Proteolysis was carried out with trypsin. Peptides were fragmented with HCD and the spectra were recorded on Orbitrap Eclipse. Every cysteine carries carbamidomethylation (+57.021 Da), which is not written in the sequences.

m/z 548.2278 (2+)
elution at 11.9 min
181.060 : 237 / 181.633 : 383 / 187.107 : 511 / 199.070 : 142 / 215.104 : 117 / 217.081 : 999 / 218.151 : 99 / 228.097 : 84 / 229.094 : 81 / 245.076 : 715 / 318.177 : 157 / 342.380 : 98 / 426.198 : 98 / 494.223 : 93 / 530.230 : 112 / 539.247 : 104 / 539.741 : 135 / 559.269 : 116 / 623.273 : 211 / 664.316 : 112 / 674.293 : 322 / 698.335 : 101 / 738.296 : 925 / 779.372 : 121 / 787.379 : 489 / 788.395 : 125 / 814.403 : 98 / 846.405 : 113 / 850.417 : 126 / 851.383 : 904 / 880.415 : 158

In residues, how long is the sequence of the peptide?
It has 9 residues.

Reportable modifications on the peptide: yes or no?
The answer is yes: oxidation on M6.

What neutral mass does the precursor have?
Applying (m/z − 1.00728) × 2 yields 1094.441 Da.

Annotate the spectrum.
217.081 a2
738.296 y6
851.383 y7
245.076 b2
787.379 y7-CH4SO
623.273 y5
559.269 y5-CH4SO
426.198 y7^2+
494.223 y4

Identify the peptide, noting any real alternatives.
{"DELDEM[Oxidation]AEK": "high, 99%"}

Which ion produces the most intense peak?
m/z: 217.081 | Ion: a2 | Description: the first 2 residues (DE), charge 1+, minus CO